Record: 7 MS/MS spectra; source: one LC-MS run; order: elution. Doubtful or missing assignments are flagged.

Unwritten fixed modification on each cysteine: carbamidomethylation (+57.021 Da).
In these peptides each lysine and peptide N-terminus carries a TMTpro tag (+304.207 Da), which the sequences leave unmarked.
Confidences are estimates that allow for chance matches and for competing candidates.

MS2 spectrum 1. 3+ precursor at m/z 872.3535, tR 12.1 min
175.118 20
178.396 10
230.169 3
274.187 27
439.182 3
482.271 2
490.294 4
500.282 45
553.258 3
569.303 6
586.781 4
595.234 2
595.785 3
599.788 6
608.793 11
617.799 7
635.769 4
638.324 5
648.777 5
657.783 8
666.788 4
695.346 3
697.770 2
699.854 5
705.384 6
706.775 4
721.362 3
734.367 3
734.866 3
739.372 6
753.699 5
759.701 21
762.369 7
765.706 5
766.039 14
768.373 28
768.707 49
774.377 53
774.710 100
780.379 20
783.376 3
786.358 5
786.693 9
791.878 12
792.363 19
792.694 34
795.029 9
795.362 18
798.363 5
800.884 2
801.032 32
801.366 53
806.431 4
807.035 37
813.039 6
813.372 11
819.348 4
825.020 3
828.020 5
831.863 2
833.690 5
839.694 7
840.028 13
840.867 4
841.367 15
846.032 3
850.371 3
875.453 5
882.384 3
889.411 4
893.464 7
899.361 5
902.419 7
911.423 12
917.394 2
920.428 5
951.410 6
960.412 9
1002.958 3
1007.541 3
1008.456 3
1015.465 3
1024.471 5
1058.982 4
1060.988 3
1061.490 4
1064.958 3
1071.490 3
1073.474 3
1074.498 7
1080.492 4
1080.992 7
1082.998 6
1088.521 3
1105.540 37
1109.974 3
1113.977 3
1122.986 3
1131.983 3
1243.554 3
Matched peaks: 175.12 = y1+; 274.19 = y2+; 482.27 = y4-H2O+; 490.29 = b2+; 500.28 = y4+; 569.30 = y5-H3PO4+; 699.85 = b10++; 705.38 = b4+; 706.78 = y11-H3PO4++; 734.37 = b11-H3PO4++; 734.87 = b11-H3PO4++ 13C; 791.88 = b12-H3PO4++; 806.43 = b5+; 831.86 = b12-H2O++; 839.69 = precursor-H3PO4+++; 840.03 = precursor-H3PO4+++ 13C; 840.87 = b12++; 875.45 = b6-H2O+; 882.38 = b13-H3PO4++; 893.46 = b6+; 1088.52 = b8-NH3+; 1105.54 = b8+
Hits: {"GQSQTSPDHRS(ph)DT(ph)SS(ph)PEVR": 0.60, "GQSQTSPDHRS(ph)DTS(ph)S(ph)PEVR": 0.40}
Organism: Homo sapiens

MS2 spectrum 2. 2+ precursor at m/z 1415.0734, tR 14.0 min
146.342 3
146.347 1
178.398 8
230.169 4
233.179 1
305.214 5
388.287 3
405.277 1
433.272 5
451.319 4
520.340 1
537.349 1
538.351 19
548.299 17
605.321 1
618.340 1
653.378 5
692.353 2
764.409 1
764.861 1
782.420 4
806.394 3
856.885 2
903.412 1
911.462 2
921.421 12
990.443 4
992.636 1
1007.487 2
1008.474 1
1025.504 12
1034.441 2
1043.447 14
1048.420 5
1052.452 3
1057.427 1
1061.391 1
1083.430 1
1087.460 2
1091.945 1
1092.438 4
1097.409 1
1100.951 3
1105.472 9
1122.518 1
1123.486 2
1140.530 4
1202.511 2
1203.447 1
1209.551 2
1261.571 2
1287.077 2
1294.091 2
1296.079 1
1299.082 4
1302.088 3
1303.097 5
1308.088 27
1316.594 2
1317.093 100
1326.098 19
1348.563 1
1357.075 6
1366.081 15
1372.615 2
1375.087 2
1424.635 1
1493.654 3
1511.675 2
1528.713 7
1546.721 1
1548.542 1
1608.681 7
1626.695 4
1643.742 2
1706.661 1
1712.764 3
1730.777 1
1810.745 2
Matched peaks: 305.21 = tag ion; 405.28 = a1+; 433.27 = b1+; 451.32 = y1+; 520.34 = y2-H2O+; 538.35 = y2+; 548.30 = b2+; 605.32 = b3+; 653.38 = y3+; 764.41 = y4-H2O+; 782.42 = y4+; 903.41 = b6-H3PO4+; 911.46 = y5+; 990.44 = b7-H3PO4+; 1007.49 = y6-H2O+; 1008.47 = y6-NH3+; 1025.50 = y6+; 1092.44 = y16-H3PO4++; 1097.41 = b16-H3PO4++; 1105.47 = b8-H3PO4+; 1122.52 = y7-H2O+; 1140.53 = y7+; 1203.45 = b8+; 1209.55 = y8-H2O+; 1261.57 = b9-H3PO4+; 1366.08 = precursor-H3PO4++; 1608.68 = y10-H2O+; 1626.70 = y10+; 1706.66 = b12-H3PO4+; 1810.75 = y12-H2O+
Hits: {"QN(deam)GS(ph)NDSDRY(ph)SDNEEDSK": 0.90}
Organism: Homo sapiens

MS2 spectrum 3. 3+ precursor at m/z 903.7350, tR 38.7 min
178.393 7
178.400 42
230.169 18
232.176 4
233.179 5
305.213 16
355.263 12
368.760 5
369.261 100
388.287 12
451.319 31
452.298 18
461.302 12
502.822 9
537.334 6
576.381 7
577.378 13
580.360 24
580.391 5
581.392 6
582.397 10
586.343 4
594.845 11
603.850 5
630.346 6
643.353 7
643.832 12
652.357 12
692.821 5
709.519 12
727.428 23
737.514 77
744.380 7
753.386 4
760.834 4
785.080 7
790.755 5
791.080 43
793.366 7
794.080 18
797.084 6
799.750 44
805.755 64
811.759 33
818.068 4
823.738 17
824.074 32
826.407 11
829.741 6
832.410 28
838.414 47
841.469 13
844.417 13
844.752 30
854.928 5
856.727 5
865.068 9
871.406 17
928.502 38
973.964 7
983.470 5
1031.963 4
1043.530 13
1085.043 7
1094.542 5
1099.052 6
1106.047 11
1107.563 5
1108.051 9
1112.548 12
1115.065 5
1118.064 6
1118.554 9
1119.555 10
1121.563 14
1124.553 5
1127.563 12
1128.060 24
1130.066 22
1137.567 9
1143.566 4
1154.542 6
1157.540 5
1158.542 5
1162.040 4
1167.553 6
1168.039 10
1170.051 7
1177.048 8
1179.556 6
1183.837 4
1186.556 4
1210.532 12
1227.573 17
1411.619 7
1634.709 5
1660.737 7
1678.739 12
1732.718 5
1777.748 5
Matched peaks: 305.21 = tag ion; 369.26 = b1++; 451.32 = y1+; 452.30 = b3-H3PO4++; 502.82 = b4-H3PO4++; 580.36 = y2+; 643.83 = b6-H3PO4++; 692.82 = b6++; 709.52 = a1+; 727.43 = y3+; 737.51 = b1+; 841.47 = y4+; 928.50 = y5+; 1043.53 = y6+; 1112.55 = y7-H3PO4+; 1210.53 = y7+; 1227.57 = y8-H3PO4+
Hits: {"KPS(ph)TS(ph)DDS(ph)DSNFEK": 0.70, "KPST(ph)S(ph)DDS(ph)DSNFEK": 0.25}
Organism: Homo sapiens

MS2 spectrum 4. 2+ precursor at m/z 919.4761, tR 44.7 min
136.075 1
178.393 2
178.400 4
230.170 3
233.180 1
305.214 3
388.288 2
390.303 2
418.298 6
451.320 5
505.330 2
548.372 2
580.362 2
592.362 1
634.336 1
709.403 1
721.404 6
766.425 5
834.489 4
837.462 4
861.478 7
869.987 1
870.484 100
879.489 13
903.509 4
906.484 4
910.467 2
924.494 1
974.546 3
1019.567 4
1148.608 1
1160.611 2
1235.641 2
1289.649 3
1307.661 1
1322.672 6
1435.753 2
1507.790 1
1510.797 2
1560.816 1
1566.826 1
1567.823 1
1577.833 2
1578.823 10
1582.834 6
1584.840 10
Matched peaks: 305.21 = tag ion; 390.30 = a1+; 418.30 = b1+; 451.32 = y1+; 505.33 = b2+; 580.36 = y2+; 709.40 = y3+; 766.43 = y4+; 837.46 = y5+; 870.48 = precursor-H3PO4++; 903.51 = b6-H3PO4+; 906.48 = y6-H2O+; 910.47 = precursor-H2O++; 924.49 = y6+; 974.55 = b7-H3PO4+; 1019.57 = y7-H2O+; 1148.61 = y8-H2O+; 1160.61 = b9-H3PO4+; 1235.64 = y9-H3PO4+; 1289.65 = b10-H3PO4+; 1322.67 = y10-H3PO4+
Hits: {"LSS(ph)Q(deam)ISAGEEK": 0.90}
Organism: Homo sapiens

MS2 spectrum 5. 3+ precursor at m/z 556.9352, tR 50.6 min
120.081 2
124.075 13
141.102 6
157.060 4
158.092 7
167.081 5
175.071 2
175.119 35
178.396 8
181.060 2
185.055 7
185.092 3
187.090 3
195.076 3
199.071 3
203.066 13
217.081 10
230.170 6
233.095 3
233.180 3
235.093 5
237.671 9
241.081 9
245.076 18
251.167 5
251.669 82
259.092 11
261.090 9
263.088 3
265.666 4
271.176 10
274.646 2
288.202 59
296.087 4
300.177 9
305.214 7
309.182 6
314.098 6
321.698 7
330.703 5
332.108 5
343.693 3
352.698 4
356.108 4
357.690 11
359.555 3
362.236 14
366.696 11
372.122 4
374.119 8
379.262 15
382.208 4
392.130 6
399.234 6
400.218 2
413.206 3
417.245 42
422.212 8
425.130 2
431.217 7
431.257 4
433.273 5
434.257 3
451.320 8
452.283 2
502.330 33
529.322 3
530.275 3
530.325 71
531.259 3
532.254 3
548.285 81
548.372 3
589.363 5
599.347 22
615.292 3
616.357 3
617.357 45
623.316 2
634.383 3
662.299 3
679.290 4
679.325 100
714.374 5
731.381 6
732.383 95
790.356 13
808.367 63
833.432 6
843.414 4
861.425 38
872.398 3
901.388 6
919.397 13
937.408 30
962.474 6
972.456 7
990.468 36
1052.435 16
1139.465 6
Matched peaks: 158.09 = y1-NH3+; 175.07 = int SD-CO; 175.12 = y1+; 185.06 = int SD-H2O; 203.07 = int SD; 217.08 = int DE-CO; 233.10 = int EM-CO; 235.09 = int MM-CO; 241.08 = int EE-H2O; 245.08 = int DE; 259.09 = int EE; 261.09 = int EM; 263.09 = int MM; 271.18 = y2-NH3+; 274.65 = y4++; 288.20 = y2+; 305.21 = tag ion; 314.10 = int SDE-H2O; 332.11 = int SDE; 356.11 = int DEE-H2O; 362.24 = b1+; 374.12 = int DEE; 392.13 = int EMM; 399.23 = y3-H2O+; 400.22 = y3-NH3+; 417.25 = y3+; 431.26 = b2+; 502.33 = a3+; 530.28 = y4-H2O+; 530.33 = b3+; 531.26 = y4-NH3+; 548.29 = y4+; 589.36 = a4+; 599.35 = b4-H2O+; 617.36 = b4+; 662.30 = y5-NH3+; 679.33 = y5+; 714.37 = b5-H2O+; 732.38 = b5+; 790.36 = y6-H2O+; 808.37 = y6+; 833.43 = a6+; 843.41 = b6-H2O+; 861.43 = b6+; 919.40 = y7-H2O+; 937.41 = y7+; 962.47 = a7+; 972.46 = b7-H2O+; 990.47 = b7+; 1052.44 = y8+; 1139.47 = y9+
Hits: {"GS(-h2o)VSDEEMMELR": 0.90}
Organism: Homo sapiens

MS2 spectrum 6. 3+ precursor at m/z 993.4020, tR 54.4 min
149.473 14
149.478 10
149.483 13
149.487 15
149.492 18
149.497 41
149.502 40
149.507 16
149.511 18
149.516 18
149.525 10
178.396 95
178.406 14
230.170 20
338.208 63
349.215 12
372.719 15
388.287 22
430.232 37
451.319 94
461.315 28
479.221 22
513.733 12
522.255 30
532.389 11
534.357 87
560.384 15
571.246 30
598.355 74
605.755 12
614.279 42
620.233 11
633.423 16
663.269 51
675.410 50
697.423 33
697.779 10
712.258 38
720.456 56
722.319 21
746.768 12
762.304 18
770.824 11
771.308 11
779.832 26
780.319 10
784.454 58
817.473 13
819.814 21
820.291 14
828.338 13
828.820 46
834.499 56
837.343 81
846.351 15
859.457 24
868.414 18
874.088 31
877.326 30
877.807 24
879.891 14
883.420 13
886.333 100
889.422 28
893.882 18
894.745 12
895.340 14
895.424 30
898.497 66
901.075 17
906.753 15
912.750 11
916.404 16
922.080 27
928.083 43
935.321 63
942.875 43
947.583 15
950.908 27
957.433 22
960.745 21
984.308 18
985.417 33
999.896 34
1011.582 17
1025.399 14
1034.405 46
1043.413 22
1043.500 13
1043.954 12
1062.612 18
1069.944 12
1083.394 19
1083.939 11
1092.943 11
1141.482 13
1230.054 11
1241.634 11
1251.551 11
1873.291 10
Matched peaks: 338.21 = b3++; 349.22 = y3++; 372.72 = b4-H3PO4++; 430.23 = b5-H3PO4++; 451.32 = y1+; 461.32 = b1+; 479.22 = b5++; 513.73 = b6-H3PO4++; 532.39 = a2+; 534.36 = y2-CH4SO+; 560.38 = b2+; 571.25 = b7-H3PO4++; 598.36 = y2+; 620.23 = b7++; 633.42 = y3-CH4SO+; 675.41 = b3+; 697.42 = y3+; 712.26 = b9-H3PO4++; 720.46 = y4-CH4SO+; 784.45 = y4+; 820.29 = b11-H3PO4++; 834.50 = y5-CH4SO+; 859.46 = b5-H3PO4+; 877.81 = b12-H3PO4++; 898.50 = y5+; 935.32 = b13-H3PO4++; 947.58 = y6-CH4SO+; 957.43 = b5+; 960.75 = precursor-H3PO4+++; 984.31 = b13++; 1011.58 = y6+; 1062.61 = y7-CH4SO+; 1141.48 = b7-H3PO4+; 1241.63 = y8+
Hits: {"RVDS(ph)DS(ph)DS(ph)DSEDDINSVM(ox)K": 0.95}
Organism: Homo sapiens

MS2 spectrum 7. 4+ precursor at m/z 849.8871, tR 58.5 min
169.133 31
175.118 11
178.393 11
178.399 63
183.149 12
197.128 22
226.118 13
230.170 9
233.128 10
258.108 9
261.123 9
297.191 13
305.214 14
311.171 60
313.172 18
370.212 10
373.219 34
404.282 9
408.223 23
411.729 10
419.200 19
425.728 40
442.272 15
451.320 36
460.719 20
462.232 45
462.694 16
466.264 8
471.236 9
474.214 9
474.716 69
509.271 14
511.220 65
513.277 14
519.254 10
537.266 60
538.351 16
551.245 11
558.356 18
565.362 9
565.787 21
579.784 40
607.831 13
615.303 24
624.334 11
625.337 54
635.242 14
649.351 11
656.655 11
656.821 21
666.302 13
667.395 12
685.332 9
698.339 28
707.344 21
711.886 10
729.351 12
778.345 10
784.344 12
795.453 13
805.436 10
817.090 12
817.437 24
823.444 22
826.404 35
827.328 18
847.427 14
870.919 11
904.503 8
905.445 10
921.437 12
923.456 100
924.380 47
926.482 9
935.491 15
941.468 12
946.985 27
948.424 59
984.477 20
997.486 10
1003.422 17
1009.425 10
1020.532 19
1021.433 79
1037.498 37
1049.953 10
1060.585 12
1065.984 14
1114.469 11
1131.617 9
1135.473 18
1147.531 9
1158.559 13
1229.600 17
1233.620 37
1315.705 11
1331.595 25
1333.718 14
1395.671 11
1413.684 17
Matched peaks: 169.13 = int PV-CO; 175.12 = y1+; 197.13 = int PV; 226.12 = int PQ; 258.11 = int QE; 305.21 = tag ion; 311.17 = int PVN; 313.17 = b4-H3PO4++; 373.22 = y3+; 408.22 = int PVNP; 425.73 = b6-H3PO4++; 442.27 = b1+; 462.23 = y9-H3PO4++; 462.69 = y8++; 474.72 = b6++; 511.22 = y9++; 513.28 = y5-H3PO4+; 519.25 = y10-H3PO4++; 579.78 = b8++; 615.30 = b9++; 625.34 = b4-H3PO4+; 656.82 = b10-H3PO4++; 666.30 = y12++; 707.34 = b11-H3PO4++; 729.35 = y7-H3PO4+; 826.40 = y8-H3PO4+; 827.33 = y7+; 923.46 = y9-H3PO4+; 924.38 = y8+; 948.42 = b6+; 984.48 = b16-H3PO4++; 1003.42 = y9-H2O+; 1021.43 = y9+; 1037.50 = y10-H3PO4+; 1060.59 = b8-H3PO4+; 1131.62 = b9-H3PO4+; 1135.47 = y10+; 1158.56 = b8+; 1229.60 = b9+; 1233.62 = y12-H3PO4+; 1331.60 = y12+; 1413.68 = b11-H3PO4+
Hits: {"HGGS(ph)PQPLAT(ph)TPLSQEPVNPPSEAS(ph)PTR": 0.55, "HGGS(ph)PQPLATT(ph)PLSQEPVNPPSEAS(ph)PTR": 0.30, "HGGS(ph)PQPLATTPLS(ph)QEPVNPPSEAS(ph)PTR": 0.10}
Organism: Homo sapiens

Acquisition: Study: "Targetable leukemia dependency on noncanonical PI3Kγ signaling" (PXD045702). Sample from Homo sapiens. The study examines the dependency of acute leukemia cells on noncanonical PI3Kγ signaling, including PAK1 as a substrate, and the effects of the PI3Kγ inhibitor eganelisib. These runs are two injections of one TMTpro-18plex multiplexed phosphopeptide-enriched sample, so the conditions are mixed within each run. Experimental condition: extract: phosphopeptide enrichment (Fe-NTA). The protease used was trypsin. Fragmentation by HCD; spectra measured on Orbitrap Fusion Lumos.